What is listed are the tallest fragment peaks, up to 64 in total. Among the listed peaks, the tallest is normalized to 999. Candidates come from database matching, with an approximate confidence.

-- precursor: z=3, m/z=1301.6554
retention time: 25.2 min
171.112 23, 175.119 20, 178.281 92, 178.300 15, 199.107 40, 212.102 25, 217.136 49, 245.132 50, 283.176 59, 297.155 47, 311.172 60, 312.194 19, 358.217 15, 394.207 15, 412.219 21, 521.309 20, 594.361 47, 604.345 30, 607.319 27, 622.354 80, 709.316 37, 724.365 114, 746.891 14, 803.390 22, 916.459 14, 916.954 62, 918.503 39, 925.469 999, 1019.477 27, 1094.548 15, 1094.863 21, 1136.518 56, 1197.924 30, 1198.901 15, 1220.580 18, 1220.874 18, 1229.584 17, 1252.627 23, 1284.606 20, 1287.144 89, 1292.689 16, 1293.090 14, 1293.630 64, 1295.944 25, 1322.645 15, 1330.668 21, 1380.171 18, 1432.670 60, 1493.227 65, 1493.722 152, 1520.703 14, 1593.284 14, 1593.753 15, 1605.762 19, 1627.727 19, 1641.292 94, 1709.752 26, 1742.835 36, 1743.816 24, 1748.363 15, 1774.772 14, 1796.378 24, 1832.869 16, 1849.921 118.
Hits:
1. TPLPGGVPAQPEGEPPGLFPDPPYPYRYPAAAAANTAR, low
Peaks accounted for: 925.47 y17++, 1493.72 y28++ isotope, 1849.92 y17, 1641.29 y31++, 1287.14 y24++, 622.35 b7, 1493.23 y28++, 916.95 y17-NH3++, 311.17 internal-PGGV, 594.36 a7, 297.16 internal-PAQ, 199.11 b2, 918.50 b10, 604.35 b7-H2O, 1197.92 y35+++, 212.10 internal-PGG, 1796.38 y35++, 171.11 a2, 1330.67 b14, 521.31 internal-PLPGGV, 175.12 y1, 312.19 b3, 1380.17 y26++, 394.21 internal-PAQP, 916.46 y17-H2O++, 746.89 y14++

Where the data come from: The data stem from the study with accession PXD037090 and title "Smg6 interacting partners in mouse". Taxon: Mus musculus. Experimental condition: material: chromatoid body from testis; genotype: Smg6 germ-cell conditional knockout (Ngn3-Cre); extract: DDX4 immunoprecipitation (chromatoid body isolation). Enzyme: trypsin. Data were collected with HCD fragmentation on LTQ Orbitrap Elite.